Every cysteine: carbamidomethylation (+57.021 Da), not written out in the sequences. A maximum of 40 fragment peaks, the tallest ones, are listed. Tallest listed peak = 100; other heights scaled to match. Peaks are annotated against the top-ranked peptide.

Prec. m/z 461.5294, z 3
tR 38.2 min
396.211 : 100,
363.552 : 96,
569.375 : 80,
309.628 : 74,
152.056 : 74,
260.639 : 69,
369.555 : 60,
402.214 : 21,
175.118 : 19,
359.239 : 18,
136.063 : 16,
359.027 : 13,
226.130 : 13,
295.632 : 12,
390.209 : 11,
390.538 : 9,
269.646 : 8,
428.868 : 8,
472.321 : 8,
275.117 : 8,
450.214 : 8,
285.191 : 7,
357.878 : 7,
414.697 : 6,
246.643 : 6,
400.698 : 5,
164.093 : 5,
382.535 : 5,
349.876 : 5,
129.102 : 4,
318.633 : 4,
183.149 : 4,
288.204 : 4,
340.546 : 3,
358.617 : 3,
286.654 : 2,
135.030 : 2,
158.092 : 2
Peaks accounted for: y1 +R at 175.118 | y2 +I at 288.204 | y3 +A at 359.239 | y4 +L at 472.321 | y5 +P at 569.375 | y5^2 at 285.191 | y1-NH3 at 158.092 | b2-H3PO4 at 226.130 | b4-H3PO4^2 at 275.117 | b5-H3PO4^2 at 358.617 | prec-H3PO4^3 at 428.868
Interpretation: S[Phospho]RS[Phospho]RS[Phospho]PLAIR
Posterior probability: 98%
Elemental formula: C47H90N19O23P3
Calculated mass: 1381.5670 Da
Bonds covered: 5 of 9
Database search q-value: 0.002
Species: Homo sapiens
Precursor neutral mass: 1381.566 Da

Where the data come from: Taxonomy: Homo sapiens. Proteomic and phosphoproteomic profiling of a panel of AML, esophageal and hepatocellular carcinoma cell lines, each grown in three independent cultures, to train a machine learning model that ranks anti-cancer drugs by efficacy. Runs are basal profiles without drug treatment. Experimental condition: material: cancer cell line. The protein sample was treated with trypsin for digestion. Recorded on Q Exactive Plus.